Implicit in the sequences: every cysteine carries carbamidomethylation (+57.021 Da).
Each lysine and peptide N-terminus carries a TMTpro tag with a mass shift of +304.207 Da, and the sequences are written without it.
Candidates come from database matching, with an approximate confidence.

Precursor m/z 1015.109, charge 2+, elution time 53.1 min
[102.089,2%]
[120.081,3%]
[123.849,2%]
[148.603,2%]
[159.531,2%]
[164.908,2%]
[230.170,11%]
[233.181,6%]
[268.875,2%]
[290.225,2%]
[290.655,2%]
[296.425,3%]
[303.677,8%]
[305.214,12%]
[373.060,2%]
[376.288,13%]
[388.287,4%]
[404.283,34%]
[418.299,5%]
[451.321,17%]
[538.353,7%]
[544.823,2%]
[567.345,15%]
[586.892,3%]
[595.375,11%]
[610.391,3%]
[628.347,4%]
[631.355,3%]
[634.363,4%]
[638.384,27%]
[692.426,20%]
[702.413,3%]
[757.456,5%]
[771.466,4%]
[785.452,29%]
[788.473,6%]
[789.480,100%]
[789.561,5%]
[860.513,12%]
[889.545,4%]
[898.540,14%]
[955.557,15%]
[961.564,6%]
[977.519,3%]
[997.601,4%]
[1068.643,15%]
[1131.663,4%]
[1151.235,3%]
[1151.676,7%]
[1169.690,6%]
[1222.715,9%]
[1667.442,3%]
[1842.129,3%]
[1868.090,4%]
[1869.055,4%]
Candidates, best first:
* VYAFLGLTAPPGSK - good, 90%
Explained intensity: 77%; Cleavages seen: 13 of 13; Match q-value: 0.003; Protein match: Adapter SH3BGRL (SH3BGRL, O75368); Position in protein: 91-104; Taxon: Homo sapiens; Measured neutral mass: 2028.203 Da
Fragment ions: 451.32 y1, 538.35 y2, 595.38 y3, 692.43 y4, 789.48 y5, 860.51 y6, 961.56 y7, 1131.66 y9, 404.28 b1, 567.35 b2, 638.38 b3, 785.45 b4, 898.54 b5, 955.56 b6, 1068.64 b7, 1169.69 b8, 771.47 y5-H2O, 1151.68 b8-H2O, 1222.72 b9-H2O, 376.29 a1, 610.39 a3, 757.46 a4, 120.08 imm. F, 305.21 whole tag

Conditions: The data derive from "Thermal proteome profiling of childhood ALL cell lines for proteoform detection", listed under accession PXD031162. Derived from Homo sapiens. Sample conditions: material: cells; health: childhood B cell precursor acute lymphoblastic leukemia; extract: soluble protein after heat treatment; fraction: 56. Proteolysis was carried out with trypsin. Fragment spectra were generated by HCD and measured on Q Exactive HF.